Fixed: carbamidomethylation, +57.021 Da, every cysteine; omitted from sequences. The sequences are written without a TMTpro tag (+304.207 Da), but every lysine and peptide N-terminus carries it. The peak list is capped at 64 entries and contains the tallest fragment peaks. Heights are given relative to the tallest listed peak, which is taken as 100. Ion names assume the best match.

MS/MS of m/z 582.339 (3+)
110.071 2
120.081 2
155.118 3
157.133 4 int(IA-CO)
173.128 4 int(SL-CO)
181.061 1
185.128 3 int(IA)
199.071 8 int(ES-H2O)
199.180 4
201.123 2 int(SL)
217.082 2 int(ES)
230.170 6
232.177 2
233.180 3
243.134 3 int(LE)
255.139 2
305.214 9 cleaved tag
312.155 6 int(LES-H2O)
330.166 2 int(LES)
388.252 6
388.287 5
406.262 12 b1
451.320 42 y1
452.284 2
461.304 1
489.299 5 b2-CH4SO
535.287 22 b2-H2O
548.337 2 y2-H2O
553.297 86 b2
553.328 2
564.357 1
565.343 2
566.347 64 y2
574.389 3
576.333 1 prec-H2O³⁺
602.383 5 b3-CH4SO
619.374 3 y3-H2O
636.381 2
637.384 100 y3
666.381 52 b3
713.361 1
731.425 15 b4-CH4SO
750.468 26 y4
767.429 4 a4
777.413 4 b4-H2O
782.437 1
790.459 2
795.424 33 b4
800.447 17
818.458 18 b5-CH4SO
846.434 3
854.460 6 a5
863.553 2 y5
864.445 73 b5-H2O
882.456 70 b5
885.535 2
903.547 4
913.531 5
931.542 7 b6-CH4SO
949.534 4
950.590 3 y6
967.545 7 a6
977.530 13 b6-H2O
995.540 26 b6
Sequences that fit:
#1 TM[Oxidation]LESLIADK - firm
Calculated monoisotopic mass: 1743.9938 Da | Intensity explained: 89% | Residues whose order the peaks leave open: none

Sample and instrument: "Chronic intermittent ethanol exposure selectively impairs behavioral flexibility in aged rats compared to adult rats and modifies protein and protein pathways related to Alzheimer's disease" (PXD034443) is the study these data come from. In terms of species, the sample is from Rattus norvegicus. Experimental condition: material: hippocampus; time: aged (70 weeks old at start); tmt mix: ethanol gavage and water gavage rats; fraction: 4. Digestion: trypsin. The spectra were recorded on Q Exactive HF.